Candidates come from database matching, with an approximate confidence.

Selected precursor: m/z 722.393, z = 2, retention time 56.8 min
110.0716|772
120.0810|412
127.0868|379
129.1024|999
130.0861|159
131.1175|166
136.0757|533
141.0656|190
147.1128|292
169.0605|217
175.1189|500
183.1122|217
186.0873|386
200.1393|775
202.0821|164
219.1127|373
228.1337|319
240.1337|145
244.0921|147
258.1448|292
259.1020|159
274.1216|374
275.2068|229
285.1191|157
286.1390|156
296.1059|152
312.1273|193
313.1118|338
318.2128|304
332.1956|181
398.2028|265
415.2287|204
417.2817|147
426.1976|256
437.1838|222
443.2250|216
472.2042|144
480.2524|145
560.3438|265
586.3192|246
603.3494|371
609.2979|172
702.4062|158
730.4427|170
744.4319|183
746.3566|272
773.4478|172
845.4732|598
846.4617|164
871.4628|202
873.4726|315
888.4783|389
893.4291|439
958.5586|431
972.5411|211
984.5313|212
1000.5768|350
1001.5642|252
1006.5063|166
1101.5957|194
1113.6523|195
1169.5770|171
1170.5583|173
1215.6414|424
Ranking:
1. ANSGLIDAVGEVK(carb)K 90%
Modifications: carbamylation on K13; Bonds covered: 8 of 13; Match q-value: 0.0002; Protein: Vinculin (DPMN_012852, A0A9D4N7T8); Stretches of unproven order: A1-N2, S3-L5, A8-V9, G10-E11
Peak assignments: 129.1024 [y1-H2O]; 130.0861 [y1-NH3]; 147.1128 [y1]; 169.0605 [b2-NH3]; 186.0873 [b2]; 228.1337 [internal-AVG]; 240.1337 [internal-SGL-H2O]; 258.1448 [internal-SGL]; 259.1020 [internal-NSG]; 286.1390 [internal-DAV]; 312.1273 [b4-H2O]; 313.1118 [b4-NH3]; 318.2128 [y2]; 415.2287 [a5]; 417.2817 [y3]; 426.1976 [b5-NH3]; 443.2250 [b5]; 586.3192 [y5-NH3]; 603.3494 [y5]; 773.4478 [y7]; 888.4783 [y8]; 984.5313 [y9-NH3]; 1001.5642 [y9]

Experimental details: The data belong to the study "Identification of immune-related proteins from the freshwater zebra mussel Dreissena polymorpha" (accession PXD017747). The sample comes from Dreissena polymorpha. Protease for the digest: trypsin. Acquired on Q Exactive HF.